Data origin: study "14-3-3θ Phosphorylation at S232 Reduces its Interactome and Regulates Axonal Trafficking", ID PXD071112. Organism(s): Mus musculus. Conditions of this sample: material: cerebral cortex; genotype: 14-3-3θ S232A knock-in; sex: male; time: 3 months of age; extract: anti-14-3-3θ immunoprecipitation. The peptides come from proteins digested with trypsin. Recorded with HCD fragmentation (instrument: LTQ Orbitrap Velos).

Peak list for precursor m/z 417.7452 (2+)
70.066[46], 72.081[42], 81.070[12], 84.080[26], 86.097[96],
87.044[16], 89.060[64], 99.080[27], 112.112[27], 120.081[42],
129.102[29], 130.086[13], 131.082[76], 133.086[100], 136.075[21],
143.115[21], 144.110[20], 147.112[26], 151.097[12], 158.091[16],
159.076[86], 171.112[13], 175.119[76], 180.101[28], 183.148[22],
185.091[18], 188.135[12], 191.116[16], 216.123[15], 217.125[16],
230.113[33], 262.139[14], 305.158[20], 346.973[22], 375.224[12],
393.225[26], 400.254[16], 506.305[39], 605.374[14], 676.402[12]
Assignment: SAAVIAFR, probability 99%
Precursor error: -0.1 ppm
Share of listed intensity explained: 48%
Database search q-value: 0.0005
From protein: Neurofibromin (Nf1, Q04690)
Location: 2174-2181
Precursor neutral mass: 833.476 Da
Residues whose order the peaks leave open: S1-A2, A6-F7
Peak identities:
y1 175.119
y3 393.225
y4 506.305
y5 605.374
y6 676.402
b2 159.076
b3 230.113
y1-NH3 158.091
y2-NH3 305.158
a2 131.082
internal-AV 171.112
imm V 72.081
imm L/I 86.097
imm F 120.081